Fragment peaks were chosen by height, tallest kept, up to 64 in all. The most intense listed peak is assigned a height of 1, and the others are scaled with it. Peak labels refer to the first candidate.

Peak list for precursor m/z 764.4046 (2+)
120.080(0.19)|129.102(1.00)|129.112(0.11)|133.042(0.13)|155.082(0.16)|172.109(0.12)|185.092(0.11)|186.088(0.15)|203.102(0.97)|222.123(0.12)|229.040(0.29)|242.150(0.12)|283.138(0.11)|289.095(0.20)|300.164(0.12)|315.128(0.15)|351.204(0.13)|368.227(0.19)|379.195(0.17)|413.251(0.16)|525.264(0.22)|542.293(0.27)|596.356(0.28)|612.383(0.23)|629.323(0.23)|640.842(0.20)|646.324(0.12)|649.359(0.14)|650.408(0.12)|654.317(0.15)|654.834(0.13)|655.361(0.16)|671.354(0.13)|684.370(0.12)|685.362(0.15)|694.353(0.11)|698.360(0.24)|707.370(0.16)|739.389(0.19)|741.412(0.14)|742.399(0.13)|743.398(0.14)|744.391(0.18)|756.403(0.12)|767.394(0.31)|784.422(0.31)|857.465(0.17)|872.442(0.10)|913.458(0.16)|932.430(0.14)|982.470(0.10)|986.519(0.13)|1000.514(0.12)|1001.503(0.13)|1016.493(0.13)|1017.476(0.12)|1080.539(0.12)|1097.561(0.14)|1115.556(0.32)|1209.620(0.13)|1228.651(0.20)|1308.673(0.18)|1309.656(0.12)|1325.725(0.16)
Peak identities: {"b1+": 172.109, "y2-H2O+": 185.092, "y2+": 203.102, "b2-NH3+": 283.138, "b2+": 300.164, "int. GQE": 315.128, "b3+": 413.251, "b4-NH3+": 525.264, "b4+": 542.293, "b5-NH3+": 654.317, "b11-NH3++": 654.834, "b12-NH3++": 698.360, "y7+": 744.391, "b6-NH3+": 767.394, "b6+": 784.422, "y8+": 857.465, "y9+": 986.519, "y10-H2O+": 1097.561, "y10+": 1115.556, "b10-NH3+": 1209.620, "y11+": 1228.651, "b11-NH3+": 1308.673, "b11+": 1325.725}
Rank 1: (carb)-KQIEELKGQEVSP - 0.85
Mods: carbamylation on the N-terminus
Precursor mass error: +0.4 ppm
Cleavages seen: 7 of 12
Observed mass: 1526.795 Da
Order not fixed by the main ion series: K7-V11, S12-P13

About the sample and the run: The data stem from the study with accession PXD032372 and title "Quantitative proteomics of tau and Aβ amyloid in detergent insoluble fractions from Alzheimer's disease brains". Organism(s): Homo sapiens. Recorded for this sample: material: frontal cortex; clinical group: Alzheimer's disease. Digestion was done with Lys-N. Spectra from Orbitrap Eclipse, fragmentation method HCD.